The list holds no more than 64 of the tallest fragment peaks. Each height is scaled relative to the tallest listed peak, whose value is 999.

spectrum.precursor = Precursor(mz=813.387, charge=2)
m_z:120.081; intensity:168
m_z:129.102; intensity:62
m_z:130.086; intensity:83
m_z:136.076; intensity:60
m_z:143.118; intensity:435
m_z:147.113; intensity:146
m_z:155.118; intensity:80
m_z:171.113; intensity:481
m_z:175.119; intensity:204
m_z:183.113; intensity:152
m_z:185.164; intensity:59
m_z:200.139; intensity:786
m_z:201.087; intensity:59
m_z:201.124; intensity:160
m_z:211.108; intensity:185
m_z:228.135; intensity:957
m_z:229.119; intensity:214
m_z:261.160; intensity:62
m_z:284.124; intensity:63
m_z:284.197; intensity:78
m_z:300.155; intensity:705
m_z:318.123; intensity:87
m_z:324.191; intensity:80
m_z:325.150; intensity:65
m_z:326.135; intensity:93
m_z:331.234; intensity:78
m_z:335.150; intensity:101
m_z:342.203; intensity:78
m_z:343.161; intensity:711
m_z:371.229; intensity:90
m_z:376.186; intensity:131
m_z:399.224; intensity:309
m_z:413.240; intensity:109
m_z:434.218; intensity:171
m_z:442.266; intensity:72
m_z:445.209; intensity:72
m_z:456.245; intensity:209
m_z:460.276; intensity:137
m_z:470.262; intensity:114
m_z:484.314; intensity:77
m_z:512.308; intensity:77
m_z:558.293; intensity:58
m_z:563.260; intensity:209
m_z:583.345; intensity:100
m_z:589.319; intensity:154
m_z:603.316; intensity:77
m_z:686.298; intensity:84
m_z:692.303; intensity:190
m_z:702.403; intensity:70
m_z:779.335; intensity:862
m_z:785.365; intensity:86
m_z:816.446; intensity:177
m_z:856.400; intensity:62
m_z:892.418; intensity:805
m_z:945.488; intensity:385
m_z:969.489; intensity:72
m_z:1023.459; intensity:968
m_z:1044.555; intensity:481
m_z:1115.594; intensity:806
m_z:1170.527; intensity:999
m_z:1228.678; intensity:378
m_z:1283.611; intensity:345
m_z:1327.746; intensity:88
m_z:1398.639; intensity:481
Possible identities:
1) NLDLFMLSEEVC[+57.0215]R: 99%
Elemental formula: C69H112N18O23S2 | Theoretical neutral mass: 1624.7589 Da | Explained intensity: 59% | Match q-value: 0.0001 | Protein match: Cobyrinate a,c-diamide synthase (cbiA, A0A857DJ70) | Protein positions: 62-74 | Organism: Dehalobacter restrictus
Fragment assignments:
175.119: y1
335.150: y2
434.218: y3
563.260: y4
692.303: y5
779.335: y6
892.418: y7
1023.459: y8
1170.527: y9
1283.611: y10
1398.639: y11
228.135: b2
343.161: b3
456.245: b4
603.316: b5
318.123: y2-NH3
211.108: b2-NH3
325.150: b3-H2O
326.135: b3-NH3
200.139: a2
183.113: internal LS-H2O
201.124: internal LS
229.119: internal LD
261.160: internal LF
342.203: internal LDL
376.186: internal DLF
120.081: Imm-F

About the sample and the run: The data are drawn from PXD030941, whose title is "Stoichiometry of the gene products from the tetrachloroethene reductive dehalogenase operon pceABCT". Taxonomy: Dehalobacter restrictus. Enzymatic digestion was performed using trypsin. Peptides were fragmented with HCD and the spectra were recorded on Orbitrap Exploris 480.